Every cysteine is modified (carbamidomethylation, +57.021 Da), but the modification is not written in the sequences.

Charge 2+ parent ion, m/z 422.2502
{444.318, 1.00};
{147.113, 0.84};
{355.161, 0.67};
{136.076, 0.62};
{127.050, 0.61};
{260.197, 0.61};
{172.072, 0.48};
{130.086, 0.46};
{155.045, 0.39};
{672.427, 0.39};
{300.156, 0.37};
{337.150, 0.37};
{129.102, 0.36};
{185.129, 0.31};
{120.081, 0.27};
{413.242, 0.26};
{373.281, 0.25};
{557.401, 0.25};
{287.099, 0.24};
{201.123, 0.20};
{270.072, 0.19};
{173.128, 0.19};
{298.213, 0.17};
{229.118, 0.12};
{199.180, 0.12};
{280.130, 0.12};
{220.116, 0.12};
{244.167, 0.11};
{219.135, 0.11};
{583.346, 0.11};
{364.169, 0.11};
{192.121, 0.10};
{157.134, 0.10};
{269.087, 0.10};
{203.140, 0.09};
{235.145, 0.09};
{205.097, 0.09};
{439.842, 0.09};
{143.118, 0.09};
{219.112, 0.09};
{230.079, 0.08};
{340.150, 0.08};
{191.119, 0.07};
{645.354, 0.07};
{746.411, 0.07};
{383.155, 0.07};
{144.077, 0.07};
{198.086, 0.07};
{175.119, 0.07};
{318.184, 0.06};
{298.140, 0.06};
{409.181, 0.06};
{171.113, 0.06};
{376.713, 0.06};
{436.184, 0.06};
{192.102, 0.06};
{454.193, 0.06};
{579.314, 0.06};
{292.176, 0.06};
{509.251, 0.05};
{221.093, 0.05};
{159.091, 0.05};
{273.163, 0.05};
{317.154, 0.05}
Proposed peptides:
- GNDIALIK 50%
- GNDIALLK 50%
The I/L forms fit the peaks equally well.
Measured neutral mass: 842.486 Da
Interpreted peaks for the leading candidate: [(444.318, "y4"), (147.113, "y1"), (260.197, "y2"), (172.072, "b2"), (130.086, "y1-NH3"), (155.045, "b2-NH3"), (672.427, "y6"), (300.156, "int DIA"), (129.102, "y1-H2O"), (185.129, "int IA"), (413.242, "precursor-H2O(2+)"), (373.281, "y3"), (557.401, "y5"), (287.099, "b3"), (201.123, "int DI-CO"), (270.072, "b3-NH3"), (298.213, "int IAL"), (229.118, "int DI"), (157.134, "int IA-CO"), (269.087, "b3-H2O"), (230.079, "int ND"), (383.155, "b4-NH3"), (144.077, "a2"), (454.193, "b5-NH3")]

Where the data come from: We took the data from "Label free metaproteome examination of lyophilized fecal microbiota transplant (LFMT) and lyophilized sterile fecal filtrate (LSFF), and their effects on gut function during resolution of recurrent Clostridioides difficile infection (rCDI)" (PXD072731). organism=Homo sapiens. Products resuspended in water, centrifuged into soluble and insoluble fractions; SDS boiling, bead-beating, FASP trypsin/LysC digestion, C18 cleanup; label-free DDA on Vanquish Neo nanoLC with EASY-Spray C18 column and Orbitrap Exploris 480. Enzyme used for proteolysis: trypsin. MS instrument: Orbitrap Exploris 480 | fragmentation: HCD.